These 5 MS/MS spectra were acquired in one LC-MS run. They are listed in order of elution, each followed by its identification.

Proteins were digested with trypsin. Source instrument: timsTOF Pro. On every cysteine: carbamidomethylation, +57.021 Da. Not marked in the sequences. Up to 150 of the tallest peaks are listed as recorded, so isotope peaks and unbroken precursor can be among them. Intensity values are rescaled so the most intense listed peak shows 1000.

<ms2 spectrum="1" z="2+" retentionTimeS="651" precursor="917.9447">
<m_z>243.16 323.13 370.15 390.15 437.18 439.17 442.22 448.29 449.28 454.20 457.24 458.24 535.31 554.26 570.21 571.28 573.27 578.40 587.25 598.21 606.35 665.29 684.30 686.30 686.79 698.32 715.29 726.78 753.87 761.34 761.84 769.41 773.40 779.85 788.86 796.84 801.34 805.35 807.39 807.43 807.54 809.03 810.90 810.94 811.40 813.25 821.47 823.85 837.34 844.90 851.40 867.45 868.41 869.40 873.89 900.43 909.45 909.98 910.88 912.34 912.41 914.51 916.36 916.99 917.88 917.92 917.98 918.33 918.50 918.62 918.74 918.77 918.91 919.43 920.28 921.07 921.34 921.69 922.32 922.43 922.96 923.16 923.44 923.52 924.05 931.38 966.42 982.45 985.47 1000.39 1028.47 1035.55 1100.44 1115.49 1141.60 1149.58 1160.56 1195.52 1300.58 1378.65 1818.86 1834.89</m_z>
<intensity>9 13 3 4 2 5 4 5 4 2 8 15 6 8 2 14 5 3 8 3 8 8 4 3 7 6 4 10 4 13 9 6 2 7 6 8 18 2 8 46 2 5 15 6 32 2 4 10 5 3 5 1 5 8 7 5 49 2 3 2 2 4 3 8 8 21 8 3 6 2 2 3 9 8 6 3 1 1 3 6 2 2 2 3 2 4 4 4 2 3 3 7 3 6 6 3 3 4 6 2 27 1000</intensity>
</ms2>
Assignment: VDNKNDDNLSNASTSIK (fairly high, 90%)
Explained peaks: prec at 1834.89 | y_8 at 807.43 | b_7 at 801.34 | y_15++ at 810.90 | b_5 at 571.28 | b_4 at 457.24 | b_5-NH3 at 554.26 | y_6 at 606.35 | b_15-NH3++ at 779.85 | y_5 at 535.31 | b_10 at 1115.49 | b_12 at 1300.58 | y_16++ at 868.41 | y_14++ at 753.87 | b_16++ at 844.90 | y_11 at 1149.58 | b_9 at 1028.47 | b_6 at 686.30 | y_13 at 1378.65

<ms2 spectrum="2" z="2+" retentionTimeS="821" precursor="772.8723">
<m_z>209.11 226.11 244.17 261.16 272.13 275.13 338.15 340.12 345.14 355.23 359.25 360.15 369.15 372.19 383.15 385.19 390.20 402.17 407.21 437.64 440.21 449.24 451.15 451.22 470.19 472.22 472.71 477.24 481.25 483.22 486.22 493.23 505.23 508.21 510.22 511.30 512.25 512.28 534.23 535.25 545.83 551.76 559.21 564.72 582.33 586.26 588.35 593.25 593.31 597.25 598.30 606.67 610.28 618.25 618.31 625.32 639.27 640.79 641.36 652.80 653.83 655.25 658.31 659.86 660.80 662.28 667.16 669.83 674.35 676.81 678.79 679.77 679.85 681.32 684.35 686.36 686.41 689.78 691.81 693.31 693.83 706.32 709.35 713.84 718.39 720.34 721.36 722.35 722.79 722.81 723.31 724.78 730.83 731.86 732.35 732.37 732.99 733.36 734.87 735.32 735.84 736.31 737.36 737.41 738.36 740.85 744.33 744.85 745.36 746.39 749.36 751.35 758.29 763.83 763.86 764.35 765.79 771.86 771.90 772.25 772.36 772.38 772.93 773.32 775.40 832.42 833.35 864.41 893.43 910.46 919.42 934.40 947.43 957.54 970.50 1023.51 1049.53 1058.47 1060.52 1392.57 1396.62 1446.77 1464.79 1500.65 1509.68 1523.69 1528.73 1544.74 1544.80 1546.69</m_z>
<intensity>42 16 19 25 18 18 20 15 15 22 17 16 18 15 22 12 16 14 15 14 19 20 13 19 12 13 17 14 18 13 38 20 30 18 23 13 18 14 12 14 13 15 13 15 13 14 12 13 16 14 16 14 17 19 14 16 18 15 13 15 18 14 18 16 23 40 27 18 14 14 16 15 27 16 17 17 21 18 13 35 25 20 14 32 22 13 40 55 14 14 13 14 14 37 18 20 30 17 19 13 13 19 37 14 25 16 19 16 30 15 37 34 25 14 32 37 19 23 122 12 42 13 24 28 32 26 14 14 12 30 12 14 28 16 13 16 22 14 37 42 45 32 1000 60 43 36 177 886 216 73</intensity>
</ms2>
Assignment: AHEFIDNTINENK (fairly high, 90%)
Explained peaks: prec at 1544.74 | b_2 at 209.11 | y_12++ at 737.36 | y_9 at 1060.52 | prec-NH3++ at 764.35 | prec-H2O++ at 763.86 | y_8 at 947.43 | y_7 at 832.42 | y_2 at 261.16 | y_6 at 718.39 | b_3 at 338.15 | b_9-H2O++ at 512.25 | b_9-H2O at 1023.51 | b_5 at 598.30 | y_3 at 390.20 | y_3-H2O at 372.19

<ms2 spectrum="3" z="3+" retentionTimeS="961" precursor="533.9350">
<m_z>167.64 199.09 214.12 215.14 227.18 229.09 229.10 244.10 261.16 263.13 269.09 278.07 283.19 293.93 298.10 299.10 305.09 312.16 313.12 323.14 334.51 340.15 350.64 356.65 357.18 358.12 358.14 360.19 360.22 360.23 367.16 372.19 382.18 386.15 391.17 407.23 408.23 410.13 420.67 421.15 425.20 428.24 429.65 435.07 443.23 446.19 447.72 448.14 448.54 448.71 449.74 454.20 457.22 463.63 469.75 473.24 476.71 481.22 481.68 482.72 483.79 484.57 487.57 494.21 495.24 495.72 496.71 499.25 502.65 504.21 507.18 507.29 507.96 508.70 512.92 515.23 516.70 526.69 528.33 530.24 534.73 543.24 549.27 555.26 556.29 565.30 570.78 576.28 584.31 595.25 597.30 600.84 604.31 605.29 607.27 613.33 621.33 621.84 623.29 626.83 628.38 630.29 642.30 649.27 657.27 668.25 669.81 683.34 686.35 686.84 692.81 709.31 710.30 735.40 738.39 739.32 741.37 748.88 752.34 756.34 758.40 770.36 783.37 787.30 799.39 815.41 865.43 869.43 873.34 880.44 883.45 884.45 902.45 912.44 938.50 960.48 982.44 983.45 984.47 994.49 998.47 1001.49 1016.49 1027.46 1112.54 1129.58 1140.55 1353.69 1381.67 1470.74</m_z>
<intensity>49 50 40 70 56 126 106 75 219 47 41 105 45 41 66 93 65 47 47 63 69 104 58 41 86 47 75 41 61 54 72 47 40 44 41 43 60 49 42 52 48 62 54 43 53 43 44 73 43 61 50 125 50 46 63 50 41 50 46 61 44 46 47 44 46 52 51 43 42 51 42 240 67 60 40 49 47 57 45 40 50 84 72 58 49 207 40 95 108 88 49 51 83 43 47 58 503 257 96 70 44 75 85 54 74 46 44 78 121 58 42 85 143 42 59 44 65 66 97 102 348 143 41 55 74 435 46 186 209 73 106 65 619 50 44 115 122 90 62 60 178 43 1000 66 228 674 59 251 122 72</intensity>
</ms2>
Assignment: NNELLNSGHNFVGGK (high, 99%)
Explained peaks: y_10 at 1016.49 | y_11 at 1129.58 | y_9 at 902.45 | y_6 at 621.33 | y_8 at 815.41 | y_7 at 758.40 | y_13-H2O at 1353.69 | y_5 at 507.29 | y_11-NH3 at 1112.54 | y_3 at 261.16 | y_11++ at 565.30 | y_10-H2O at 998.47 | b_2 at 229.09 | b_4-NH3 at 454.20 | y_13++ at 686.35 | b_5 at 584.31 | int. NEL at 357.18 | y_6-NH3 at 604.31 | int. NE at 244.10 | b_3 at 358.14 | y_7-NH3 at 741.37 | y_4 at 360.22 | int. LL at 227.18 | y_11-H2O++ at 556.29 | int. LNSG at 372.19

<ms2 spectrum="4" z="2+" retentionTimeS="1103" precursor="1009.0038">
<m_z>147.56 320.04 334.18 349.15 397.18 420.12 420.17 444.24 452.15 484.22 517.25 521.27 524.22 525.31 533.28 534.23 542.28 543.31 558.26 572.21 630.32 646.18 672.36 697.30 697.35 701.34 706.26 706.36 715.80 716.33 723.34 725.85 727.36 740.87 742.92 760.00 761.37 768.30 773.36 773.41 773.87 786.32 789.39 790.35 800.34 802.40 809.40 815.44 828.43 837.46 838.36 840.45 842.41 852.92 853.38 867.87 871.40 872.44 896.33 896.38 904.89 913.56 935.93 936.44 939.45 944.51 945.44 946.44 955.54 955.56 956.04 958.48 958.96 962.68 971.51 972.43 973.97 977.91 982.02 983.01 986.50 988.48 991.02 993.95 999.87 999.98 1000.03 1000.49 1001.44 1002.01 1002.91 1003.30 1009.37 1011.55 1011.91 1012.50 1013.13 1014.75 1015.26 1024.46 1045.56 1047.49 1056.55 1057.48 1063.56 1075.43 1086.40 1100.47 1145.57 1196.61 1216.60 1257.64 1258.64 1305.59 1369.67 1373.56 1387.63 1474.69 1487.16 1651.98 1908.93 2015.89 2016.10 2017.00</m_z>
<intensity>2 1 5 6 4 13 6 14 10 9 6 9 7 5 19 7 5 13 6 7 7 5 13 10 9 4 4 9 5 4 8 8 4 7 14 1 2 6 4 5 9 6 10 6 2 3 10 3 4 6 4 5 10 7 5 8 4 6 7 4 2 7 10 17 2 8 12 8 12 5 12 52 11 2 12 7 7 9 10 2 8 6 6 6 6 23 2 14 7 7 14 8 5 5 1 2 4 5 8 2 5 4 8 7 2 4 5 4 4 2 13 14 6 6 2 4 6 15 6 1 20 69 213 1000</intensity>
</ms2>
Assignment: VTDKVEEAVTGQGPSWADK (fairly high, 90%)
Explained peaks: prec at 2017.00 | prec-H2O++ at 999.98 | b_18++ isotope at 936.44 | y_14 at 1474.69 | b_4 at 444.24 | b_12 at 1257.64 | b_6 at 672.36 | y_12 at 1216.60 | b_5 at 543.31 | b_9 at 971.51 | y_9 at 945.44 | y_16-H2O++ at 842.41 | b_18++ at 935.93 | b_14++ at 706.36 | b_14-H2O++ at 697.35 | y_9 isotope at 946.44 | b_15-H2O++ at 740.87 | b_8 at 872.44 | b_12 isotope at 1258.64 | b_5-H2O at 525.31 | y_11 at 1145.57 | y_8-NH3 at 871.40

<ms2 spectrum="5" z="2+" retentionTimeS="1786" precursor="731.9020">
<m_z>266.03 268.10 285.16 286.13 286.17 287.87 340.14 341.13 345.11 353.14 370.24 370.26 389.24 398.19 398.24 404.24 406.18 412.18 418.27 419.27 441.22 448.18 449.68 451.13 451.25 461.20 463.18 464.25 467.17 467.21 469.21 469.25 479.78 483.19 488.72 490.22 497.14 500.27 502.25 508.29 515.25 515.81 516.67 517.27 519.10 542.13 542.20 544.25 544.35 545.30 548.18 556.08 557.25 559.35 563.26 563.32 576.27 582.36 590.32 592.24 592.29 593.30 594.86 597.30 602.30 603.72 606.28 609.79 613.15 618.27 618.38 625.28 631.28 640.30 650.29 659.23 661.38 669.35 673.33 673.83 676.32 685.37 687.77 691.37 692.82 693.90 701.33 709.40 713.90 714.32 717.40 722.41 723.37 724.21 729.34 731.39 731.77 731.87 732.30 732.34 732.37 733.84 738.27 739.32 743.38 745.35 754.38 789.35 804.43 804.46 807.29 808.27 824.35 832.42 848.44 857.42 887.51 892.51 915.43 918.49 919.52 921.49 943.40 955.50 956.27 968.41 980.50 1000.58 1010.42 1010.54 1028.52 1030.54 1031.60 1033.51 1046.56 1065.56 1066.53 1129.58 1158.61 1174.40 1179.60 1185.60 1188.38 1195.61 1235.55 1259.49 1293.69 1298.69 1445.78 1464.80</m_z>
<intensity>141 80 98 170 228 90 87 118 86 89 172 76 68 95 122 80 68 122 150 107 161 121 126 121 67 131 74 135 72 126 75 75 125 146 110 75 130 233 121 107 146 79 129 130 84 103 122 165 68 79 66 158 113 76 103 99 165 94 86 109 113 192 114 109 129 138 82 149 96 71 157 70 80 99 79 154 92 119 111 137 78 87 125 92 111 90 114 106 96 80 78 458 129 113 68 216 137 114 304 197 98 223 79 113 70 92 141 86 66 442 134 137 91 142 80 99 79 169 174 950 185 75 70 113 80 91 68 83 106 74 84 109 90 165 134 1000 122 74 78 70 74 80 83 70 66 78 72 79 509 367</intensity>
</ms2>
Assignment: GLNIFNADSLLASK (fairly high, 90%)
Explained peaks: y_10 at 1065.56 | y_9 at 918.49 | y_8 at 804.46 | b_9-NH3 at 915.43 | a_4 at 370.24 | y_6 at 618.38 | y_4 at 418.27 | b_4 at 398.24 | b_3 at 285.16 | b_10-NH3 at 1028.52 | b_5 at 545.30 | b_13-H2O at 1298.69 | b_11 at 1158.61